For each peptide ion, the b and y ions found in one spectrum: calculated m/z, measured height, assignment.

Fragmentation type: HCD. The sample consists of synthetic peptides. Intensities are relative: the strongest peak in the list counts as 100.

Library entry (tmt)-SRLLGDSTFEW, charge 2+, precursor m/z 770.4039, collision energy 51
"205.097","36" <y1>
"317.202","26" <b1>
"378.750","5" <b5++>
"436.264","100" <b6++>
"473.303","31" <b2>
"479.780","11" <b7++>
"586.387","7" <b3>
"699.471","5" <b4>
"756.493","16" <b5>
"871.520","62" <b6>
"958.552","7" <b7>

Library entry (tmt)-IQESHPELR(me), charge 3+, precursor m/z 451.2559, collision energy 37
"189.135","21" <y1>
"264.661","25" <y4++>
"302.219","48" <y2>
"333.190","5" <y5++>
"343.254","24" <b1>
"376.706","2" <y6++>
"412.727","4" <b5++>
"431.261","20" <y3>
"471.313","27" <b2>
"525.775","2" <b7++>
"528.314","100" <y4>
"600.355","43" <b3>
"665.373","4" <y5>
"687.387","39" <b4>
"752.405","2" <y6>
"824.446","2" <b5>
"881.448","1" <y7>
"1009.506","1" <y8>

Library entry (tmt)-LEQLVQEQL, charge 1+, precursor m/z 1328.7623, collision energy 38
"343.254","25" <b1>
"472.297","52" <b2>
"600.355","100" <b3>
"713.440","62" <b4>
"812.508","27" <b5>
"940.567","11" <b6>
"1069.609","6" <b7>

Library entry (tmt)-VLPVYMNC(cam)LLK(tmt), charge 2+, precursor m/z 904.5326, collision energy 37
"329.239","100" <b1>
"376.276","51" <y1>
"442.323","81" <b2>
"489.360","24" <y2>
"539.375","7" <b3>
"602.444","13" <y3>
"638.444","19" <b4>
"683.875","2" <y9++>
"762.474","14" <y4>
"801.507","13" <b5>
"876.517","20" <y5>
"932.548","6" <b6>
"1007.558","15" <y6>
"1046.591","3" <b7>
"1170.621","20" <y7>
"1206.621","6" <b8>
"1269.690","5" <y8>
"1319.705","5" <b9>
"1366.742","46" <y9>
"1432.789","3" <b10>
"1479.827","13" <y10>

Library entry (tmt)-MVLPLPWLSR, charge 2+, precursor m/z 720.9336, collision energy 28
"175.119","21" <y1>
"262.151","5" <y2>
"361.211","53" <b1>
"460.279","54" <b2>
"573.363","86" <b3>
"658.367","20" <y5>
"783.500","56" <b5>
"868.504","100" <y7>
"981.588","42" <y8>
"1066.632","6" <b7>
"1080.656","49" <y9>
"1179.716","8" <b8>
"1266.748","9" <b9>

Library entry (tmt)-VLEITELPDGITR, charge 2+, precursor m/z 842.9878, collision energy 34
"175.119","13" <y1>
"276.167","3" <y2>
"329.239","42" <b1>
"442.323","19" <b2>
"446.272","100" <y4>
"561.299","1" <y5>
"571.365","39" <b3>
"658.352","14" <y6>
"684.449","19" <b4>
"771.436","18" <y7>
"785.497","10" <b5>
"900.479","6" <y8>
"914.540","30" <b6>
"1001.526","16" <y9>
"1027.624","27" <b7>
"1114.610","14" <y10>
"1239.703","19" <b9>
"1243.653","15" <y11>
"1296.725","2" <b10>
"1356.737","24" <y12>
"1409.809","2" <b11>

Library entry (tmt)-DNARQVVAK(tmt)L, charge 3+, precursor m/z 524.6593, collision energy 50
"132.102","4" <y1>
"343.693","63" <b4++>
"345.197","87" <b1>
"407.722","22" <b5++>
"457.256","15" <b6++>
"459.240","100" <b2>
"489.360","35" <y2>
"506.790","13" <b7++>
"521.850","4" <y7++>
"530.277","74" <b3>
"542.309","8" <b8++>
"557.369","3" <y8++>
"560.397","68" <y3>
"614.390","8" <y9++>
"659.465","31" <y4>
"686.378","27" <b4>
"758.534","9" <y5>
"814.437","5" <b5>
"886.592","4" <y6>
"913.505","3" <b6>
"1012.574","5" <b7>
"1083.611","5" <b8>

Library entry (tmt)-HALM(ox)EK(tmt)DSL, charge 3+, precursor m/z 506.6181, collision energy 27
"132.102","11" <y1>
"219.134","22" <y2>
"219.637","15" <b2++>
"276.179","50" <b3++>
"334.161","4" <y3>
"349.696","100" <b4++>
"367.229","26" <b1>
"410.734","2" <y5++>
"414.218","37" <b5++>
"438.266","76" <b2>
"484.252","30" <y6++>
"540.794","7" <y7++>
"551.350","63" <b3>
"576.313","4" <y8++>
"592.847","50" <b6++>
"650.360","35" <b7++>
"691.419","28" <y4>
"693.876","17" <b8++>
"698.386","7" <b4>
"820.461","43" <y5>
"967.497","17" <y6>

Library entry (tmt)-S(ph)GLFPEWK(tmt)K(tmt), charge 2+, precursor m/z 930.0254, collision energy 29
"376.276","48" <y1>
"397.169","32" <b1>
"567.274","28" <b3>
"573.358","25" <y5++>
"646.892","29" <y6++>
"714.343","66" <b4>
"731.945","48" <y8++>
"733.534","15" <y2>
"742.391","13" <b8++>
"919.613","37" <y3>
"940.438","13" <b6>
"1048.656","5" <y4>
"1145.708","100" <y5>
"1292.777","20" <y6>
"1462.882","21" <y8>